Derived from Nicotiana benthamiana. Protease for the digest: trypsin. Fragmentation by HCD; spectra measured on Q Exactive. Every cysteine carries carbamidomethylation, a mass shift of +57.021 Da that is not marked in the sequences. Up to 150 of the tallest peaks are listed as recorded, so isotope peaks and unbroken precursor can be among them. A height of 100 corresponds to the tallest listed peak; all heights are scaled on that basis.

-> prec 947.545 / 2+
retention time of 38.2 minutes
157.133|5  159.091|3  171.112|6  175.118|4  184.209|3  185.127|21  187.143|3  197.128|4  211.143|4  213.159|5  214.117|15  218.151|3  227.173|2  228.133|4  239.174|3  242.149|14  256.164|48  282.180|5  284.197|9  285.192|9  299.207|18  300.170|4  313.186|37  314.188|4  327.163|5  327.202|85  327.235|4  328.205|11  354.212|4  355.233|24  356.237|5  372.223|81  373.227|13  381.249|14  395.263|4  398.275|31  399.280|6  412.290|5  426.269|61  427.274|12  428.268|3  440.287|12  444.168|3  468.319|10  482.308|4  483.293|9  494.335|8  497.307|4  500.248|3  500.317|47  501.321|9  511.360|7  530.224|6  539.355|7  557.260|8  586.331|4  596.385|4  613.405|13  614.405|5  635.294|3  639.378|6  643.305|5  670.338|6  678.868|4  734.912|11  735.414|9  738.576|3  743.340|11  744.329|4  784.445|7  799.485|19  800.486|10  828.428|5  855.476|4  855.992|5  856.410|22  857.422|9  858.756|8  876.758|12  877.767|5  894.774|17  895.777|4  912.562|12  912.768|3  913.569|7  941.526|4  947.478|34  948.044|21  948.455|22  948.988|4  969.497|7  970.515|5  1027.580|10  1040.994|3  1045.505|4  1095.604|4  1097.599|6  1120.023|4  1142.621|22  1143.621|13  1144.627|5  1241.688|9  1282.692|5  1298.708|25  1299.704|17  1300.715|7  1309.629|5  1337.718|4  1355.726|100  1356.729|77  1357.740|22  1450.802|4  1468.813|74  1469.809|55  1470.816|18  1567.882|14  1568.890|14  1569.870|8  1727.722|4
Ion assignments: a2 = 157.133 | imm. W = 159.091 | internal AV = 171.112 | b2 = 185.127 | internal VL = 213.159 | internal AAA = 214.117 | y2 = 218.151 | internal LGG = 228.133 | internal AAV = 242.149 | b3 = 256.164 | internal AVL = 284.197 | a4 = 299.207 | internal IW = 300.170 | internal AAAV = 313.186 | internal AAAV 13C = 314.188 | b4 = 327.202 | b4 13C = 328.205 | y4-18 = 354.212 | internal AAVL = 355.233 | internal AAVL 13C = 356.237 | y4 = 372.223 | y4 13C = 373.227 | a5 = 398.275 | a5 13C = 399.280 | b5 = 426.269 | b5 13C = 427.274 | internal WIK = 428.268 | y5-17 = 483.293 | y5 = 500.317 | y5 13C = 501.321 | a6 = 511.360 | internal DDIW = 530.224 | b6 = 539.355 | b7 = 596.385 | y6 = 613.405 | y6 13C = 614.405 | y14^2 = 734.912 | y14^2 13C = 735.414 | y15^2 = 784.445 | y7 = 799.485 | y7 13C = 800.486 | y17^2 = 855.476 | y8 = 912.562 | y8 13C = 913.569 | y9 = 1027.580 | b12 = 1095.604 | y10 = 1142.621 | y10 13C = 1143.621 | y10 13C2 = 1144.627 | y11 = 1241.688 | y12 = 1298.708 | y12 13C = 1299.704 | y12 13C2 = 1300.715 | y13-18 = 1337.718 | y13 = 1355.726 | y13 13C = 1356.729 | y13 13C2 = 1357.740 | y14-18 = 1450.802 | y14 = 1468.813 | y14 13C = 1469.809 | y14 13C2 = 1470.816 | y15 = 1567.882 | y15 13C = 1568.890
Likeliest peptide: LAAAVLGGVDDIWIKPGAK (0.99)
PTMs: none | Calculated monoisotopic mass: 1893.0724 Da | Intensity explained: 75% | Cleavages seen: 15 of 18 | Source protein: Fibrillarin 2 (fib2, Q1EI36) | Stretches of unproven order: L1-A2, P16-G17, A18-K19